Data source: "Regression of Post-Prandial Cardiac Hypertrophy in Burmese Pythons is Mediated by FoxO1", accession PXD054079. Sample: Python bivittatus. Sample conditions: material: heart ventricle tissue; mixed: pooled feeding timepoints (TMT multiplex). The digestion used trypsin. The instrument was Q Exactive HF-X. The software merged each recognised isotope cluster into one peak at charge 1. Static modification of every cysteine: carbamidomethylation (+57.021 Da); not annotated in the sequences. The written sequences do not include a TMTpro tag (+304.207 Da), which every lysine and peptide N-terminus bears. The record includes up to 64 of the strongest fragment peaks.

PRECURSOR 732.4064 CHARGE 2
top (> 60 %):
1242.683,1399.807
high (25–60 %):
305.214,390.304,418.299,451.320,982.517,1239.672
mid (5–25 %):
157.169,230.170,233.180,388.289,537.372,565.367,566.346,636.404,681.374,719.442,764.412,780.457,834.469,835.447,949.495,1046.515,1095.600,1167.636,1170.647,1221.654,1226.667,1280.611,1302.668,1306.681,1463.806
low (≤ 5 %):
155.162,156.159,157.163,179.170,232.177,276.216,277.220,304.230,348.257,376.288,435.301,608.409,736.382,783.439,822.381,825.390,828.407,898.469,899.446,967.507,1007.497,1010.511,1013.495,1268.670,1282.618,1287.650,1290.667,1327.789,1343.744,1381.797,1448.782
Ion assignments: 305.21 -> tag ion | 390.30 -> a1 | 418.30 -> b1 | 451.32 -> y1 | 537.37 -> a2 | 565.37 -> b2 | 566.35 -> y2 | 608.41 -> a3 | 636.40 -> b3 | 681.37 -> y3 | 719.44 -> b4-CH4SO | 764.41 -> y4-CH4SO | 783.44 -> b4 | 828.41 -> y4 | 834.47 -> b5-CH4SO | 835.45 -> y5-CH4SO | 898.47 -> b5 | 899.45 -> y5 | 949.50 -> b6-CH4SO | 982.52 -> y6-CH4SO | 1013.50 -> b6 | 1046.52 -> y6 | 1463.81 -> precursor
Shortlist:
#1 IFAM(+15.99)DDK	0.99
Modified residues: oxidation on M4
Theoretical neutral mass: 1462.7987 Da
Mass error: -0.3 ppm
Explained intensity: 47%
Cleavages seen: 6 of 6
Protein's organism: Python bivittatus
Residues whose order the peaks leave open: none